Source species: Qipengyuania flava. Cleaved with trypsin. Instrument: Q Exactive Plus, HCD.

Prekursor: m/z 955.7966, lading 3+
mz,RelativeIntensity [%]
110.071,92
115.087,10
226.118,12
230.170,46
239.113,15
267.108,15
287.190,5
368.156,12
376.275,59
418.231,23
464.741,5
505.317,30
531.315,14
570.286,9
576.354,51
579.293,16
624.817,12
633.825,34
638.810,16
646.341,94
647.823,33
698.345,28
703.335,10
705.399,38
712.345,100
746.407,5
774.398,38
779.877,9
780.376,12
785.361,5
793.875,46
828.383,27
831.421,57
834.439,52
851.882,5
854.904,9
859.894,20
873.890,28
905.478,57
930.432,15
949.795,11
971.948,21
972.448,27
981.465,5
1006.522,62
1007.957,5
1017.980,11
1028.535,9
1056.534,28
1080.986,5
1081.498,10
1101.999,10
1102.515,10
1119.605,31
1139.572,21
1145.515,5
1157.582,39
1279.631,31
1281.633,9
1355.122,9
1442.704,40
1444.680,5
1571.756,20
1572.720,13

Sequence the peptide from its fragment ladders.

The 3+ precursor at m/z 955.7966 corresponds to a neutral mass of 2864.368 Da.

Start at 19.018 (water plus a proton) and follow the y series from the C-terminus:
y1 376.275: +357.257 = K(+229.16)
y2 505.317: +129.042 = E
y3 576.354: +71.037 = A
y4 705.399: +129.045 = E
y5 834.439: +129.040 = E
y6 905.478: +71.039 = A
y7 1006.522: +101.044 = T
y8 1119.605: +113.083 = L/I
y9 1279.631: +160.026 = C(+57.02)
y10 1442.704: +163.073 = Y
Step from the final y ion to the whole peptide (MH+): 1422.67 = a gap, left open

Beginning at a proton (1.007), read the b ions from the N-terminus:
b1 287.190: +286.183 = G with the terminal +229.16
b2 418.231: +131.041 = M
b3 531.315: +113.084 = L/I
b4 646.341: +115.026 = D
b5 774.398: +128.057 = Q
b6 831.421: +57.023 = G
b8 1056.534: +225.113 = a gap, perhaps P + Q
b9 1157.582: +101.048 = T

Joining the ladders at b 1157.582 and y 1442.704: 266.10 = a gap, perhaps E + H

Result: (+229.16)-GMLDQG[225.113]T[266.10]YC(+57.02)LTAEEAEK(+229.16), incomplete where a mass is shown. Leu and Ile weigh the same, so both are written L.

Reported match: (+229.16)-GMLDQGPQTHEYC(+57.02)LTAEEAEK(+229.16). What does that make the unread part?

225.113 Da is PQ, whose residues add up to 225.111.
266.10 Da is HE, whose residues add up to 266.102.
Its calculated mass is 2864.373 Da, and the precursor gives 2864.368.

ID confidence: 0.99
Peaks accounted for: 376.275 = y1, 505.317 = y2, 576.354 = y3, 705.399 = y4, 834.439 = y5, 905.478 = y6, 1006.522 = y7, 1119.605 = y8, 1279.631 = y9, 1442.704 = y10, 854.904 = y12^2+, 1017.980 = y15^2+, 287.190 = b1, 418.231 = b2, 531.315 = b3, 646.341 = b4, 774.398 = b5, 831.421 = b6, 1056.534 = b8, 1157.582 = b9, 647.823 = b10^2+, 712.345 = b11^2+, 793.875 = b12^2+, 873.890 = b13^2+, 930.432 = b14^2+, 1080.986 = b17^2+, 1145.515 = b18^2+, 1139.572 = b9-H2O, 703.335 = b11-H2O^2+, 785.361 = b12-NH3^2+, 971.948 = b15-H2O^2+, 972.448 = b15-NH3^2+, 1007.957 = b16-NH3^2+, 746.407 = a5, 1028.535 = a8, 949.795 = precursor-H2O^3+, 226.118 = internal PQ, 239.113 = internal TH, 267.108 = internal HE, 368.156 = internal THE, 110.071 = immonium H, 230.170 = tag ion